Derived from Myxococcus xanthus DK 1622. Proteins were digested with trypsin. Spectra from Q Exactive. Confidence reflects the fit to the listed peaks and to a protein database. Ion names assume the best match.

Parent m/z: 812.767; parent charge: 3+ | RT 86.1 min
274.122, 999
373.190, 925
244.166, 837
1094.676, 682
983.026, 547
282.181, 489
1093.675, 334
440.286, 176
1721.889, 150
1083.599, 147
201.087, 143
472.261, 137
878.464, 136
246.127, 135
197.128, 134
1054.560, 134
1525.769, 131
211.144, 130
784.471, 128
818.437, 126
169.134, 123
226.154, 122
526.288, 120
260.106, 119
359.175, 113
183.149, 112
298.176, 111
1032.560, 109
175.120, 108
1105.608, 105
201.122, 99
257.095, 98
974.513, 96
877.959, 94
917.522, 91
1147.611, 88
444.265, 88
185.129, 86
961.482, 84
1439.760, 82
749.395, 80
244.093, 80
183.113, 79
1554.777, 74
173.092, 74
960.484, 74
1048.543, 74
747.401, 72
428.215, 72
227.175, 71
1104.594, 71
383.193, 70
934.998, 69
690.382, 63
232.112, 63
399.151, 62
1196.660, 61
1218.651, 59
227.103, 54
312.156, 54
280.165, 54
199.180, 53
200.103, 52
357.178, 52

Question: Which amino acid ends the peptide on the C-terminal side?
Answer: Lysine, i.e. K.

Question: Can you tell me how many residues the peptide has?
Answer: The peptide is 23 residues long.

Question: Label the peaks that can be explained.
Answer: 244.166 -> y2, 440.286 -> y4, 747.401 -> y7, 818.437 -> y8, 1439.760 -> y14, 1554.777 -> y15, 877.959 -> y17++, 983.026 -> y19++, 1032.560 -> y20++, 274.122 -> b2, 373.190 -> b3, 472.261 -> b4, 1054.560 -> b10, 226.154 -> y2-H2O, 974.513 -> y19-NH3++, 246.127 -> a2, 444.265 -> a4, 1218.651 -> precursor++, 169.134 -> int. VP-CO, 183.113 -> int. LS-H2O, 183.149 -> int. PL-CO, 197.128 -> int. VP, 201.122 -> int. LS, 211.144 -> int. PL, 232.112 -> int. C(+57.02)V-CO, 260.106 -> int. C(+57.02)V, 280.165 -> int. PLS-H2O, 298.176 -> int. PLS, 359.175 -> int. C(+57.02)VV, 526.288 -> int. PLSLD, 878.464 -> y17++ iso1

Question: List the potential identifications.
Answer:
#1 LC(+57.02)VVPLSLDGNTLHVASGYPVPK | 99%

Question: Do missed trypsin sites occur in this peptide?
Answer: No.